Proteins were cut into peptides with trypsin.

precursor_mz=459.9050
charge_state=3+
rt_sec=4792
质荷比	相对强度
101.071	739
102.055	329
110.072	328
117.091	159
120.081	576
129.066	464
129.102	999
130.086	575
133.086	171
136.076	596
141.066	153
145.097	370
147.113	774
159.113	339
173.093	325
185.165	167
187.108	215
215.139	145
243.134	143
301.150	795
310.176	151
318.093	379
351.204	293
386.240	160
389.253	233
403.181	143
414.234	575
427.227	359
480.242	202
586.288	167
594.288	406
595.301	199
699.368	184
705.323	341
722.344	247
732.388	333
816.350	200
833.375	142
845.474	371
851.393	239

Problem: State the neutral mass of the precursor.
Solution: Using (m/z − 1.00728) × 3, the mass is 1376.693 Da.

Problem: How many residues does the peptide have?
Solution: It has 12 residues.

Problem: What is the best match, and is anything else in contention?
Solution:
1. TAQILEQNEGFK (confidence 99%)

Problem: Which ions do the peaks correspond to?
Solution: 129.10 (y1-H2O) | 301.15 (b3) | 147.11 (y1) | 101.07 (imm(Q)) | 120.08 (imm(F)) | 414.23 (b4) | 130.09 (y1-NH3) | 594.29 (y5) | 145.10 (a2) | 705.32 (y6-NH3) | 102.06 (imm(E)) | 173.09 (b2) | 351.20 (y3) | 722.34 (y6) | 851.39 (y7) | 480.24 (y4) | 386.24 (a4) | 215.14 (int. LE-CO) | 243.13 (int. LE) | 833.38 (y7-H2O)

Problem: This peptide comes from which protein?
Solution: Lipid-A-disaccharide synthase (lpxB, A0ABD7CDF0, Helicobacter pylori), residues 188 to 199.

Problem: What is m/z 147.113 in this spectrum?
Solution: The peak at m/z 147.113 is the ion y1, which here means the last residue (K), charge 1+.